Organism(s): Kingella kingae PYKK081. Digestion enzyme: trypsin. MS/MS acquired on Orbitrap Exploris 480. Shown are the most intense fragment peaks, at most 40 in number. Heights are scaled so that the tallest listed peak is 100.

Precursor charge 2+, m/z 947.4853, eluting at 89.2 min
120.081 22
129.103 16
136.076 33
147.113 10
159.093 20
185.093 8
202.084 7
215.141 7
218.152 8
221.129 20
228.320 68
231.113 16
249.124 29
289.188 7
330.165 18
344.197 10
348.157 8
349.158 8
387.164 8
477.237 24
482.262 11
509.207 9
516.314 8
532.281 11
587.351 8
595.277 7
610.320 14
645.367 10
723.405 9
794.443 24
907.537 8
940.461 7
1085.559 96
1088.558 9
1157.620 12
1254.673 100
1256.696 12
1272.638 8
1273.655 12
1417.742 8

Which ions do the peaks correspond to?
[(147.113, "y1 +K"), (218.152, "y2 +A"), (482.262, "y4 +TY"), (610.320, "y5 +Q"), (723.405, "y6 +I"), (794.443, "y7 +A"), (907.537, "y8 +I"), (1157.620, "y10 +SY"), (1254.673, "y11 +P"), (1417.742, "y12 +Y"), (249.124, "b2 +FT"), (477.237, "b4 +LD"), (129.103, "y1-H2O"), (231.113, "b2-H2O"), (344.197, "b3-H2O"), (221.129, "a2"), (185.093, "int(PS)"), (215.141, "int(TL)"), (330.165, "int(TLD)"), (348.157, "int(YPS)"), (532.281, "int(PSYIA)"), (120.081, "F immonium"), (136.076, "Y immonium")]

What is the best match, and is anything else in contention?
FTLDYPSYIAIQTYAK [confident]

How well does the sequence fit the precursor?
Computed m/z 947.4853, giving 0.0 ppm error.